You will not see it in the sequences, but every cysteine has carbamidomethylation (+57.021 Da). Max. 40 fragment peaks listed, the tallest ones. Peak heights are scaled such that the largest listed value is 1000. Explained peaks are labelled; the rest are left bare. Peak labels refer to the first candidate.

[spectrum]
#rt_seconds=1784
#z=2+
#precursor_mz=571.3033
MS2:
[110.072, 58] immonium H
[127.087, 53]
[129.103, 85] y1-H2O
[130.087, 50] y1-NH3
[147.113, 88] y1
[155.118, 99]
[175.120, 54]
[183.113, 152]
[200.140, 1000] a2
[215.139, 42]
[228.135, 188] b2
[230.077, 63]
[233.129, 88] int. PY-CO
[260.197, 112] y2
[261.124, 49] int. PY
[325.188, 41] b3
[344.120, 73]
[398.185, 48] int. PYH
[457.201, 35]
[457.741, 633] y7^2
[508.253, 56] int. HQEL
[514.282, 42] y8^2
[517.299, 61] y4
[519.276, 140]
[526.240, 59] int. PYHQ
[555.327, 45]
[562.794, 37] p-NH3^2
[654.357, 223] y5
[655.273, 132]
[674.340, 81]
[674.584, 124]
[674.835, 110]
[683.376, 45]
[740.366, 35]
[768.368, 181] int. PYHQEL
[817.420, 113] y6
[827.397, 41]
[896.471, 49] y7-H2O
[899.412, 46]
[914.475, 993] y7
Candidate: NLPYHQELK (99%)
Modifications: none
Calculated mass: 1140.5928 Da
Mass error: -0.6 ppm
Cleavages seen: 7 of 8
Protein: Oncostatin-M-specific receptor subunit beta (OSMR, Q99650)
Protein positions: 56-64
Organism: Homo sapiens
Precursor neutral mass: 1140.592 Da
Stretches of unproven order: Q6-E7

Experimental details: Species of origin: Homo sapiens. For these spectra the fragmentation method was HCD.